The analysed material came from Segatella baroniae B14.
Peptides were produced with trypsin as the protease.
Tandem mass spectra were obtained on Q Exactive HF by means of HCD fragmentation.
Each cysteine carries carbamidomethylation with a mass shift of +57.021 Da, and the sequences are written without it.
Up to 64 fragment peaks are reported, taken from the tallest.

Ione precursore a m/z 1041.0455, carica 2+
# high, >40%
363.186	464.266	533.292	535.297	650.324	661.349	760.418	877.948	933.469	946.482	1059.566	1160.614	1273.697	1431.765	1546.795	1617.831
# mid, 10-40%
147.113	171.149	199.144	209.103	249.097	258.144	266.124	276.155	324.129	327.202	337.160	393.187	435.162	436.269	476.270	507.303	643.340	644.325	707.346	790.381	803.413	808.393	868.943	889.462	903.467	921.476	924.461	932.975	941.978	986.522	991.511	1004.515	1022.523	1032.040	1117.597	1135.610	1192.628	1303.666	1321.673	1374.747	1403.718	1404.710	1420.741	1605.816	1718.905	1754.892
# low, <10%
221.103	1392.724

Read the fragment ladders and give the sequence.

The neutral mass is 2080.076 Da for the 2+ precursor at m/z 1041.0455.

y series, read from the C-terminus, starting from water plus a proton (19.018):
y1 147.113: +128.095 = K
y2 276.155: +129.042 = E
y3 363.186: +87.031 = S
y4 476.270: +113.084 = L/I
y5 533.292: +57.022 = G
y6 661.349: +128.057 = Q
y7 760.418: +99.069 = V
y8 889.462: +129.044 = E
y9 946.482: +57.020 = G
y10 1059.566: +113.084 = L/I
y11 1160.614: +101.048 = T
y12 1273.697: +113.083 = L/I
y13 1374.747: +101.050 = T
y14 1431.765: +57.018 = G
y15 1546.795: +115.030 = D
y16 1617.831: +71.036 = A
y17 1754.892: +137.061 = H
The last y ion falls 326.19 short of MH+, which corresponds to a gap of unknown composition

b series, read from the N-terminus, starting from a proton (1.007):
b2 199.144: +198.137 = maybe V + V
b3 327.202: +128.058 = Q
b5 535.297: +208.095 = possibly A + H (order not shown)
b6 650.324: +115.027 = D
b7 707.346: +57.022 = G
b8 808.393: +101.047 = T
b9 921.476: +113.083 = L/I
b10 1022.523: +101.047 = T
b11 1135.610: +113.087 = L/I
b12 1192.628: +57.018 = G
b13 1321.673: +129.045 = E
b14 1420.741: +99.068 = V
b16 1605.816: +185.075 = possibly A + N, or G + Q (order not shown)
b17 1718.905: +113.089 = L/I
Remainder from the last b ion to MH+ minus water: 344.17 = a gap of unknown composition

Result: <gap 198.137>QHADGTLTLGEVQGLSEK, incomplete where a mass is shown. Read L as L or I.

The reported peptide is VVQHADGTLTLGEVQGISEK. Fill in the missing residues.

VV accounts for the 198.137 gap (calc. 198.137).
Peptide mass: 2080.080 Da (calculated).

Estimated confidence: very high
Fragment ions: {"y9": 946.482, "y17(2+)": 877.948, "y15": 1546.795, "y3": 363.186, "y16": 1617.831, "y5": 533.292, "y11": 1160.614, "y14": 1431.765, "b5": 535.297, "y6": 661.349, "b6": 650.324, "y18-17(2+)": 933.469, "y10": 1059.566, "y7": 760.418, "y12": 1273.697, "b13": 1321.673, "parent-18(2+)": 1032.040, "y18-18(2+)": 932.975, "b10-18": 1004.515, "y17": 1754.892, "b14": 1420.741, "b9": 921.476, "b8-18": 790.381, "b11-18": 1117.597, "b11": 1135.610, "y6-17": 644.325, "b10": 1022.523, "b18(2+)": 903.467, "b8": 808.393, "b17": 1718.905, "b3": 327.202, "y17-18(2+)": 868.943, "y18(2+)": 941.978, "a5": 507.303, "y13": 1374.747, "b7": 707.346, "b16": 1605.816, "y8": 889.462, "HA internal": 209.103, "y4": 476.270, "b16(2+)": 803.413, "y19(2+)": 991.511, "b12": 1192.628, "y1": 147.113, "a2": 171.149, "b13-18": 1303.666, "y2-18": 258.144, "HAD internal": 324.129, "QH internal": 266.124, "b14-17 13C": 1404.710, "y6-18": 643.340, "y2": 276.155, "QHA internal": 337.160, "b2": 199.144, "b14-17": 1403.718}